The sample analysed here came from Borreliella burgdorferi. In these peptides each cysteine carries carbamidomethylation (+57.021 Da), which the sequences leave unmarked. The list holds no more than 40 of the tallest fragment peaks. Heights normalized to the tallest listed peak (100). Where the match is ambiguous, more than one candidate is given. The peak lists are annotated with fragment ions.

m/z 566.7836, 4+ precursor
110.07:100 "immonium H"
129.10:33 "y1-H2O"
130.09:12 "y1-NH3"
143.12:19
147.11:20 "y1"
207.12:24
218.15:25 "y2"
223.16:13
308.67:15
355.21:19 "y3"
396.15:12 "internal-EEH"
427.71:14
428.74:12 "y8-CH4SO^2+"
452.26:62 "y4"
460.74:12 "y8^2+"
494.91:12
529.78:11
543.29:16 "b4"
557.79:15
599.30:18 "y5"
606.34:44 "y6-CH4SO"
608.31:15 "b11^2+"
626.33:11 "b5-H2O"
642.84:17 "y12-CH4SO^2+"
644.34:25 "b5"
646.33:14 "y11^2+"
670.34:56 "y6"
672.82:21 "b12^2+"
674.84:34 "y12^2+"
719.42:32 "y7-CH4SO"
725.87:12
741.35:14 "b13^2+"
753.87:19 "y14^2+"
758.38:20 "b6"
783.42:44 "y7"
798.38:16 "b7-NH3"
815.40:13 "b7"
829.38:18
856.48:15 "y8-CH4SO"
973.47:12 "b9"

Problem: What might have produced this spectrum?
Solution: KREETNGTGIEEHIAM(+15.99)PHAK [confident, 99%]

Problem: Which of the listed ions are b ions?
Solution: b4, b5, b6, b7, b9, b11, b12 and b13.

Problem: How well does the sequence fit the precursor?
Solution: The deviation from the calculated m/z of 566.7827 is +1.7 ppm.